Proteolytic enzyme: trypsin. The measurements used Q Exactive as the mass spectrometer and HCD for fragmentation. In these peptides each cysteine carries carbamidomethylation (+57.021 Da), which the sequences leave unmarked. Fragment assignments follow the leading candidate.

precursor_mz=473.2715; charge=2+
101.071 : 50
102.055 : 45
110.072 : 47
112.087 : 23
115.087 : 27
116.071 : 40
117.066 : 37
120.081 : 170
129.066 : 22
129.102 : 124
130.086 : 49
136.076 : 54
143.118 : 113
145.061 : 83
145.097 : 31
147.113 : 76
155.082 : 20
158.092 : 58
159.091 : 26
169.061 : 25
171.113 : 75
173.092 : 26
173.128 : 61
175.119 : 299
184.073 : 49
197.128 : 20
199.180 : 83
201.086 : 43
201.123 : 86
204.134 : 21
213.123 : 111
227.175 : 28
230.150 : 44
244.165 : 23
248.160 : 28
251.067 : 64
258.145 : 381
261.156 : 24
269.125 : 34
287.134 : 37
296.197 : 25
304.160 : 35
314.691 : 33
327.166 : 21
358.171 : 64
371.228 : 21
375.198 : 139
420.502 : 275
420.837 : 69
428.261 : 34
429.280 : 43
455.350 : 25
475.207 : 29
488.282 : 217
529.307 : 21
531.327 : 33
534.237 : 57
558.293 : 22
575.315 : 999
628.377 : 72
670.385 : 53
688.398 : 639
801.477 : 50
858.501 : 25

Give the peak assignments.
175.119 y1, 304.160 y2, 375.198 y3, 488.282 y4, 575.315 y5, 688.398 y6, 801.477 y7, 858.501 y8, 145.061 b2, 258.145 b3, 371.228 b4, 158.092 y1-NH3, 287.134 y2-NH3, 358.171 y3-NH3, 558.293 y5-NH3, 670.385 y6-H2O, 117.066 a2, 230.150 a3, 143.118 int GL-CO, 171.113 int GL, 173.092 int AE-CO, 173.128 int LS-CO, 199.180 int LL-CO, 201.086 int AE, 201.123 int LS, 227.175 int LL, 102.055 immonium E, 112.087 immonium R-NH3

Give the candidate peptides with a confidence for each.
SGLLSLAER
Estimated confidence: high

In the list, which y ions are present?
y1, y2, y3, y4, y5, y6, y7 and y8.

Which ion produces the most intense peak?
m/z 575.315 is y5: the last 5 residues (SLAER), charge 1+.

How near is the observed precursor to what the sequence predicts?
The error is -0.7 ppm relative to the theoretical m/z of 473.2718.

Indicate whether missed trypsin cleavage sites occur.
No site was missed.